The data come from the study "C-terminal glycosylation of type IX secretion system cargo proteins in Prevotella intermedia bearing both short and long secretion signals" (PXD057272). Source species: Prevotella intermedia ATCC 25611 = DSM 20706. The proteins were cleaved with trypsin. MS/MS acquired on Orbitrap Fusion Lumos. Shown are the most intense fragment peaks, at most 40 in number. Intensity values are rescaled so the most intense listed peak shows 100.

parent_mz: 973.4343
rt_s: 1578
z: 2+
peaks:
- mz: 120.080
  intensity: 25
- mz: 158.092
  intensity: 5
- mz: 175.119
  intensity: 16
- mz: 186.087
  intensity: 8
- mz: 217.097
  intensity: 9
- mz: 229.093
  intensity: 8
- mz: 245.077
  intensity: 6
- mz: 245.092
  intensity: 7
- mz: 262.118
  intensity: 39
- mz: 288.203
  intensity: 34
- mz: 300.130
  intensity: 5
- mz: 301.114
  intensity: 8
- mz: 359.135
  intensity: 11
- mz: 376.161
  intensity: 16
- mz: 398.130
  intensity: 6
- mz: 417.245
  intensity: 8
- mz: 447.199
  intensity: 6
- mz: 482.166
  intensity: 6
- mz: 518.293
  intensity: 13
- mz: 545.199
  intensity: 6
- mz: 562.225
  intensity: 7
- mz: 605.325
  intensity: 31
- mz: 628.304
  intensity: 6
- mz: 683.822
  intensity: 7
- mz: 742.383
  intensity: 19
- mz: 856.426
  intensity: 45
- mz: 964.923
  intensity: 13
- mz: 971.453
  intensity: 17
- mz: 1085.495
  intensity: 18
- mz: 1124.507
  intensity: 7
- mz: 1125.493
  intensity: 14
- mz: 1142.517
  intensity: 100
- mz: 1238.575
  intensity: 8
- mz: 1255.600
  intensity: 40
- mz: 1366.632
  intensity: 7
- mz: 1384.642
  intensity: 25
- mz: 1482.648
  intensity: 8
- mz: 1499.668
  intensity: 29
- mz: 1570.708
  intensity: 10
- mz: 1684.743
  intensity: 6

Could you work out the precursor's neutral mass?
M = (m/z − 1.00728) × 2 = 1944.854 Da.

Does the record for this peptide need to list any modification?
Negative.

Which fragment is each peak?
y1 175.12, y2 288.20, y3 417.25, y4 518.29, y5 605.33, y6 742.38, y7 856.43, y8 971.45, y9 1085.50, y10 1142.52, y11 1255.60, y11 2+ 628.30, y12 1384.64, y13 1499.67, y14 1570.71, y15 1684.74, b2 262.12, b3 376.16, b4 447.20, b5 562.23, y1-NH3 158.09, y10-H2O 1124.51, y10-NH3 1125.49, y11-NH3 1238.58, y12-H2O 1366.63, y12-H2O 2+ 683.82, y13-NH3 1482.65, b2-NH3 245.09, b3-NH3 359.14, b5-NH3 545.20, p-NH3 2+ 964.92, int NA 186.09, int NN 229.09, int DE 245.08, int NNA 300.13, int NAD 301.11, immonium F 120.08

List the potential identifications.
* FNNADELGNDNHSTEIR	secure

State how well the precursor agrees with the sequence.
Error in ppm: -1.1 (calculated m/z 973.4354).

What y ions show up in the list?
y1, y2, y3, y4, y5, y6, y7, y8, y9, y10, y11, y12, y13, y14 and y15.

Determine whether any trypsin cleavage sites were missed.
No missed cleavages.